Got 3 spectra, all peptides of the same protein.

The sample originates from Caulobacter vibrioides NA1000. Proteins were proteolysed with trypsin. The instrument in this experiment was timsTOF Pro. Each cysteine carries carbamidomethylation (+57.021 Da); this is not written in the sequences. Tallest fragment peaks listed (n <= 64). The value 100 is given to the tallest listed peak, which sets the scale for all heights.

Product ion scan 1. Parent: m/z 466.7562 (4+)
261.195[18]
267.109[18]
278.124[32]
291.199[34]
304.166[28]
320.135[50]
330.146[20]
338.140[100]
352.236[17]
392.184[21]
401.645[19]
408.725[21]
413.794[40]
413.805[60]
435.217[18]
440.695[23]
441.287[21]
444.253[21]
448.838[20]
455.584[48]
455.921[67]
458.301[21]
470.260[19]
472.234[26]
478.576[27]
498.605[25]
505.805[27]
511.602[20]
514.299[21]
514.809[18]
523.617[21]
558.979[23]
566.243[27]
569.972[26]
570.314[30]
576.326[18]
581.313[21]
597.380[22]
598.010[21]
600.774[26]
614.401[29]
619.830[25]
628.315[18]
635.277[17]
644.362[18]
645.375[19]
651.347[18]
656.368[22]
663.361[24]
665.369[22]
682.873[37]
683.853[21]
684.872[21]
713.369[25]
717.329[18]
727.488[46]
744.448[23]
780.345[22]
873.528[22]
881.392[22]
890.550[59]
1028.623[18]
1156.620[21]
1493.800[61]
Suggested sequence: GVTLEHAEHYLRPTLK 99%
Peak annotations: 458.301 -> y4, 614.401 -> y5, 727.488 -> y6, 890.550 -> y7, 514.299 -> y8++, 682.873 -> y11++, 455.584 -> y11+++, 1493.800 -> y12, 498.605 -> y12+++, 569.972 -> y14+++, 597.380 -> y5-NH3, 873.528 -> y7-NH3, 570.314 -> y9-NH3++, 455.921 -> y11+++ iso1

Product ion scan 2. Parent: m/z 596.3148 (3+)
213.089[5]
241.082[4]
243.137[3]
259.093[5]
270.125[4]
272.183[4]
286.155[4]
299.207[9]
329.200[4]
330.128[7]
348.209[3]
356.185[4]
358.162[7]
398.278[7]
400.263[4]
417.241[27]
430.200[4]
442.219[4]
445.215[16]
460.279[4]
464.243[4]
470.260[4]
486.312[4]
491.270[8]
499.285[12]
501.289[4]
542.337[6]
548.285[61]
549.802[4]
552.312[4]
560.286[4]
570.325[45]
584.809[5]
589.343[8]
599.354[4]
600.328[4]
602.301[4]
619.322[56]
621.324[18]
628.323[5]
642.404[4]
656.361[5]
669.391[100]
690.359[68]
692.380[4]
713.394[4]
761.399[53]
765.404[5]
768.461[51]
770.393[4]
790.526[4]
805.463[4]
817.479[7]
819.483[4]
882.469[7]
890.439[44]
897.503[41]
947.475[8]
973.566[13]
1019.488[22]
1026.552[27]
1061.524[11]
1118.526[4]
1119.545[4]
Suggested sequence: KAVEAAVVEEAAAMLER 99%
Peak annotations: 417.241 -> y3, 548.285 -> y4, 619.322 -> y5, 690.359 -> y6, 761.399 -> y7, 890.439 -> y8, 1019.488 -> y9, 299.207 -> b3, 499.285 -> b5, 570.325 -> b6, 669.391 -> b7, 768.461 -> b8, 897.503 -> b9, 1026.552 -> b10, 584.809 -> b12++, 286.155 -> y2-H2O, 602.301 -> y5-NH3, 552.312 -> b6-H2O, 241.082 -> internal-EE-H2O, 259.093 -> internal-EE, 330.128 -> internal-EEA, 358.162 -> internal-VEE

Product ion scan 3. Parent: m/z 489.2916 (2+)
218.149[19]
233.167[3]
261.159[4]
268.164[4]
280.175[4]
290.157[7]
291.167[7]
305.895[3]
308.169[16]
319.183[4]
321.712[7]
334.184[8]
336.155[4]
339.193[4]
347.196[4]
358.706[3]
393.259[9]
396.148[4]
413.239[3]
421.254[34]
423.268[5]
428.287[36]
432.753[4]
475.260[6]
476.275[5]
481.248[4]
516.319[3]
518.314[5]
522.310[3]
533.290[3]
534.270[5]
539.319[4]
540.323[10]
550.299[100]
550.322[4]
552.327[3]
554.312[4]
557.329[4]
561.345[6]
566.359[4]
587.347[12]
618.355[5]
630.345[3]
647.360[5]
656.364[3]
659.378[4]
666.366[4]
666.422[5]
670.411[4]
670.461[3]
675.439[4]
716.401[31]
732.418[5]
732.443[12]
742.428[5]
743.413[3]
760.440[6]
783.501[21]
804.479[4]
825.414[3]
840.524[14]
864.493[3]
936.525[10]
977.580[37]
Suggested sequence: HGLIEPLAK 99%
Peak annotations: 218.149 -> y2, 428.287 -> y4, 557.329 -> y5, 670.411 -> y6, 783.501 -> y7, 840.524 -> y8, 308.169 -> b3, 421.254 -> b4, 550.299 -> b5, 647.360 -> b6, 760.440 -> b7, 539.319 -> y5-H2O, 290.157 -> b3-H2O, 742.428 -> b7-H2O, 280.175 -> a3, 393.259 -> a4, 732.443 -> a7, 977.580 -> p, 413.239 -> internal-GLIE

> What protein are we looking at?
Single-stranded-DNA-specific exonuclease RecJ (recJ, A0A0H3C6L4).

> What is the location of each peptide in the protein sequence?
HGLIEPLAK (43-51), GVTLEHAEHYLRPTLK (57-72), KAVEAAVVEEAAAMLER (353-369).

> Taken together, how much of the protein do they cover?
They cover 42 of 606 residues (7%).